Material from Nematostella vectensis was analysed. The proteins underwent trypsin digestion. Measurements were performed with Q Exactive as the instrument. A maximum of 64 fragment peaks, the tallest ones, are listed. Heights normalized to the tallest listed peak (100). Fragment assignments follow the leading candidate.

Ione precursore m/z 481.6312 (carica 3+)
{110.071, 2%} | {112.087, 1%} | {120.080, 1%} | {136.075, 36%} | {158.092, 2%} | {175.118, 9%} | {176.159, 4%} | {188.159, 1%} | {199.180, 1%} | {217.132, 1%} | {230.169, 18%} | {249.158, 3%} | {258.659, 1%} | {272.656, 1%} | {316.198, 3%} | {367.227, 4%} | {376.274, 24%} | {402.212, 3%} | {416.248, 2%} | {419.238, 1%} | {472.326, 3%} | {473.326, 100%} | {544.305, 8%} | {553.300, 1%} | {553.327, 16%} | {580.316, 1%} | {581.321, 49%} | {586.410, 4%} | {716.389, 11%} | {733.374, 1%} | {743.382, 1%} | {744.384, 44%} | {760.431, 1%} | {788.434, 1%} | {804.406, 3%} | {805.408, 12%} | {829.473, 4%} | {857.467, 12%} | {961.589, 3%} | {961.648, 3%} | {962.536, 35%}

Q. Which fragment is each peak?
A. 376.27 [y1]; 473.33 [y2]; 586.41 [y3]; 367.23 [b1]; 581.32 [b3]; 744.38 [b4]; 857.47 [b5]; 553.33 [a3]; 716.39 [a4]; 829.47 [a5]; 110.07 [Imm-H]; 136.08 [Imm-Y]; 230.17 [whole tag]

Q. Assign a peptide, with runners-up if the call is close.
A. (+229.16)-HDVYLLPK(+229.16)
Probability correct: 99%

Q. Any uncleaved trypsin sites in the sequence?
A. None.

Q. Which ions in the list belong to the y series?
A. y1, y2 and y3.

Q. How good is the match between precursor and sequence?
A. The theoretical value, m/z 481.6306, yields a relative error of +1.3 ppm.